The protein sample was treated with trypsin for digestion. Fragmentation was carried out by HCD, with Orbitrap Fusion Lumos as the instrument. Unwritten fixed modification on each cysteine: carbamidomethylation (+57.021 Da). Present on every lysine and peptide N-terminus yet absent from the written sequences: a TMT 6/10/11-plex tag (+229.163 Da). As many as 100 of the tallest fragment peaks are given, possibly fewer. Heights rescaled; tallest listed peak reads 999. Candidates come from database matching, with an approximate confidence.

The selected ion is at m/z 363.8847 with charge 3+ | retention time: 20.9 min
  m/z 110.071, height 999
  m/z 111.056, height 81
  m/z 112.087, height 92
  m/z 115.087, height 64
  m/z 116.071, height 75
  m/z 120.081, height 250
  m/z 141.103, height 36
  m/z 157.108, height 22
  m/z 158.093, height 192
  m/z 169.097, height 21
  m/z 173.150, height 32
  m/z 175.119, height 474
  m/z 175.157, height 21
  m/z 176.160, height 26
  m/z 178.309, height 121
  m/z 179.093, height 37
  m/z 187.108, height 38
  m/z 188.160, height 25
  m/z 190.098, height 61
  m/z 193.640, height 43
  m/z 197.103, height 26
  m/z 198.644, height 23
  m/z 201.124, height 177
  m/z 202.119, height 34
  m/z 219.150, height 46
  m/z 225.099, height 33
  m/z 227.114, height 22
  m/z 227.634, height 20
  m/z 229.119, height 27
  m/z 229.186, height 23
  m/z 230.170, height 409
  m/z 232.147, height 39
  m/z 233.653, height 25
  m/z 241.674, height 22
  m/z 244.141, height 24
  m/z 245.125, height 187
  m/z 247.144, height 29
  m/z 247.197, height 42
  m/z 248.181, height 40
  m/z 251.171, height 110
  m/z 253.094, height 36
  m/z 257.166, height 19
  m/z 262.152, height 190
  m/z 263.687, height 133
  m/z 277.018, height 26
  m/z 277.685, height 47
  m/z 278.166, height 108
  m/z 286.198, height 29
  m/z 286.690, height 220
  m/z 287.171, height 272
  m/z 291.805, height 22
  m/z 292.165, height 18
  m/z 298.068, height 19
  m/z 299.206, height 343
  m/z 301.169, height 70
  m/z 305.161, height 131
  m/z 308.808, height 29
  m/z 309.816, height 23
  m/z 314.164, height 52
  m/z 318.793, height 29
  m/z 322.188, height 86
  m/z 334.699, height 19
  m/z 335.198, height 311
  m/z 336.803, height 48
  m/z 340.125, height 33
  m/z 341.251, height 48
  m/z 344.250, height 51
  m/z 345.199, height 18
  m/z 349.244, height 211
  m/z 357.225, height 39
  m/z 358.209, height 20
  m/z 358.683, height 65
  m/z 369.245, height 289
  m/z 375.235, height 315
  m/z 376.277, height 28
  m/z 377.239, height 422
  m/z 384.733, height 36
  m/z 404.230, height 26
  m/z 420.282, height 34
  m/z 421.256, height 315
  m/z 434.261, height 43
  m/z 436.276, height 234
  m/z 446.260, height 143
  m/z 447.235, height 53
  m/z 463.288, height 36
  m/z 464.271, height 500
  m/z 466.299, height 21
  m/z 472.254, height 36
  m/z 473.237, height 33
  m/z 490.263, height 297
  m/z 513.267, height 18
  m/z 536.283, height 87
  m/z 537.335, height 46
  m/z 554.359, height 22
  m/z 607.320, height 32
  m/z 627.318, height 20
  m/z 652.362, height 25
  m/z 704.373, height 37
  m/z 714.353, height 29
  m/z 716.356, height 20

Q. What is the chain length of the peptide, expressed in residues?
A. Length: 7 residues.

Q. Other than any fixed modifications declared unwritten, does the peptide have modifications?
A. Yes, it bears deamidation on N4.

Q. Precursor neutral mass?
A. The expression (m/z − 1.00728) × 3 evaluates to 1088.632 Da.

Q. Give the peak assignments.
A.
m/z 175.12: y1
m/z 322.19: y2
m/z 421.26: y3
m/z 536.28: y4
m/z 607.32: y5
m/z 704.37: y6
m/z 193.64: b1 2+
m/z 554.36: b3
m/z 277.69: b3 2+
m/z 335.20: b4 2+
m/z 384.73: b5 2+
m/z 157.11: y1-H2O
m/z 158.09: y1-NH3
m/z 305.16: y2-NH3
m/z 404.23: y3-NH3
m/z 466.30: b2-NH3
m/z 233.65: b2-NH3 2+
m/z 537.34: b3-NH3
m/z 652.36: b4-NH3
m/z 358.21: precursor-NH3 3+
m/z 112.09: imm(R-NH3)
m/z 120.08: imm(F)
m/z 230.17: cleaved tag

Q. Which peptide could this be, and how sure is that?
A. RPAN(deam)VFR - almost certain

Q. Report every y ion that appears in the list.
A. y1, y2, y3, y4, y5 and y6.

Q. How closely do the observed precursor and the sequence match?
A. Using the theoretical m/z of 363.8837, one obtains an error of +2.7 ppm.

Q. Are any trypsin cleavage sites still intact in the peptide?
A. No missed cleavages.

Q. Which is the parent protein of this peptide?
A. Methylenetetrahydrofolate reductase (NADH) 1 (MTHFR1, Q9SE60), residues 316 to 322; the same sequence is also encoded elsewhere (other genes: 5).